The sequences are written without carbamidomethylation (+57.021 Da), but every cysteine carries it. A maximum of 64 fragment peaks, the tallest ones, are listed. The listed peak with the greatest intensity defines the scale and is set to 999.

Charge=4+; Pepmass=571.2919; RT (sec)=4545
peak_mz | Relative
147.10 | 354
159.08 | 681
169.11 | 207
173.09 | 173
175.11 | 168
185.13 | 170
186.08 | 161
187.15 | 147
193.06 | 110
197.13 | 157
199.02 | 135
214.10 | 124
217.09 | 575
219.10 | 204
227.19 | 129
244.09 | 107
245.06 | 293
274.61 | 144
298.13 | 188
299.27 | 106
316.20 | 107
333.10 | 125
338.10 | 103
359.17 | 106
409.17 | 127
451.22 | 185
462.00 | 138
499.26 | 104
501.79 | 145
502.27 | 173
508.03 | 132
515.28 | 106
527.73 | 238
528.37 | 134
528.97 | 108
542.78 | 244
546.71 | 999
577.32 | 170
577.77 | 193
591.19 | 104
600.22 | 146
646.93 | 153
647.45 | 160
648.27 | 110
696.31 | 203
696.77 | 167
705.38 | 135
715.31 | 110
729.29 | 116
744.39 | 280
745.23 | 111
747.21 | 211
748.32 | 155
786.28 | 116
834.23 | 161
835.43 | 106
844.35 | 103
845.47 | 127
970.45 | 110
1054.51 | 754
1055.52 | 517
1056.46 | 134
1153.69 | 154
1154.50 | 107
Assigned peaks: 147.10 = y1 +K, 333.10 = y3 +SV, 705.38 = y6 +DKE, 834.23 = y7 +E, 1054.51 = y9 +GY, 1153.69 = y10 +V, 577.77 = y10++, 970.45 = y17++, 696.31 = y18+++ +F, 197.13 = b2 +VP, 169.11 = a2, 316.20 = a3 or y3-NH3, 159.08 = immonium W, 1055.52 = y9 13C, 1154.50 = y10 13C
Best match: VPFATKGNQWVGYEDKESVK
Assignment confidence: secure
PTMs: none
Monoisotopic mass: 2281.1379 Da
Mass error: +0.3 ppm
Explained intensity: 32%
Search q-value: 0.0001
Protein: Chitinase-3-like protein 1 (Chi3l1, Q61362)
Position in protein: 325-344
Measured neutral mass: 2281.138 Da

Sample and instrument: The sample was prepared from Mus musculus. Proteolytic enzyme: trypsin. Expect fragment mass errors of up to 0.5 m/z.